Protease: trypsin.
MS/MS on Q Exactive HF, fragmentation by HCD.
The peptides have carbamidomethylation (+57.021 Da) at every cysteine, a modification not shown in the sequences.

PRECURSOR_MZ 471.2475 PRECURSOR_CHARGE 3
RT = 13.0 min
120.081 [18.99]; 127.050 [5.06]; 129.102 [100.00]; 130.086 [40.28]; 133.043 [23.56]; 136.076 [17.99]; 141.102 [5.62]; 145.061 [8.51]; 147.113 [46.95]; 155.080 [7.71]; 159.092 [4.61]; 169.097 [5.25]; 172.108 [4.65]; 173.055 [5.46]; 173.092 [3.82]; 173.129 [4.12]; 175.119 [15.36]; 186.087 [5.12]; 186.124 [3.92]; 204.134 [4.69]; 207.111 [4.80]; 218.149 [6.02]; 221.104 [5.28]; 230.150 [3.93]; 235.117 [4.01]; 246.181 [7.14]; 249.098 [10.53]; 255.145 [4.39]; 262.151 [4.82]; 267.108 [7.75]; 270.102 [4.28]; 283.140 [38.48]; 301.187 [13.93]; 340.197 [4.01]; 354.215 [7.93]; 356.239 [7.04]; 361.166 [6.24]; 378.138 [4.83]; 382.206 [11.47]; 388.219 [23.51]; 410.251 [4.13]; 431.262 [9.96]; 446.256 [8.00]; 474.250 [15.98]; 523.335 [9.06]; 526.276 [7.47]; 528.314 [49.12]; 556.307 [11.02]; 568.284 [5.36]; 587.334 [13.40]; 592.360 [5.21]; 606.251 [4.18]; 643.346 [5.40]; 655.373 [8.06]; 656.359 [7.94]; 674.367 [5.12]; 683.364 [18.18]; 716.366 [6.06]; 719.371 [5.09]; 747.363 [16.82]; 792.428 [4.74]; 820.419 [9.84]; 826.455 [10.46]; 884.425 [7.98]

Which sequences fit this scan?
RGM[+15.9949]ILCHPGQVK (99%)

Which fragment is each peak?
y1-H2O (129.10) | y1-NH3 (130.09) | imm C(cam) (133.04) | y1 (147.11) | y2 (246.18) | internal PGQ (283.14) | b3 (361.17) | internal PGQV (382.21) | b4-CH4SO (410.25) | y4 (431.26) | a4 (446.26) | b4 (474.25) | b5-CH4SO (523.34) | y5 (528.31) | b5 (587.33) | b6-CH4SO (683.36) | a6 (719.37) | b6 (747.36) | b7 (884.43)

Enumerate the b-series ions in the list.
b3, b4, b5, b6 and b7.

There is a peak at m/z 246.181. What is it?
Identity of m/z 246.181: y2 - the last 2 residues (VK), charge 1+.

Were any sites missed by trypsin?
Yes: after R1 (1 in all).